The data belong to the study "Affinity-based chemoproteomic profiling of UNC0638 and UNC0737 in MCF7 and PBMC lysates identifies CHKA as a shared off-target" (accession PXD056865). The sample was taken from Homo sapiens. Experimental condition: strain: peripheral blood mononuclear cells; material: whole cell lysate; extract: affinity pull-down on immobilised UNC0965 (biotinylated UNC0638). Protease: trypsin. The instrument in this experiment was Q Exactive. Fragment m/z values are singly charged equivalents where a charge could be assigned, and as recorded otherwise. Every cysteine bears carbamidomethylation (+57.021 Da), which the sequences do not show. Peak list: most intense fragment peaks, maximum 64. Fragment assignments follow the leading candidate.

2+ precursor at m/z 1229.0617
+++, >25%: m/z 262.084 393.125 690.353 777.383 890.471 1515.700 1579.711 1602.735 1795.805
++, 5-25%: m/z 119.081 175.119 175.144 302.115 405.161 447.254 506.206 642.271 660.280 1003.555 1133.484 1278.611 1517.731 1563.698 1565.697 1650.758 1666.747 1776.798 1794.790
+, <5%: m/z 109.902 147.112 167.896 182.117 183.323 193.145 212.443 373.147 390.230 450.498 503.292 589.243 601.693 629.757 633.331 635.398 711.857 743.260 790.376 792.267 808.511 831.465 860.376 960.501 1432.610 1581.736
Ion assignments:
y1: 175.119
y4: 503.292
y7: 831.465
y8: 960.501
y11: 1278.611
y14: 1579.711
y15: 1666.747
b2: 262.084
b3: 393.125
b4: 506.206
b6-H2O: 660.280
int PGM(ox): 302.115
int CMI: 405.161
Peptide call: TCMIATISPGM(ox)ASCENTLNTLR (prob. 90%)
Modifications: oxidation on M11 | Elemental formula: C98H169N29O36S4 | Mass error: -3.2 ppm | Explained intensity: 30% | Bond coverage: 10 of 21 | Protein: Kinesin-like protein KIF2A (KIF2A, O00139) | Organism: Homo sapiens | Neutral mass: 2456.109 Da | Residues the ladder does not order: T1-C2, A5-I7, P9-M11, A12-C14, N16-L18, N19-L21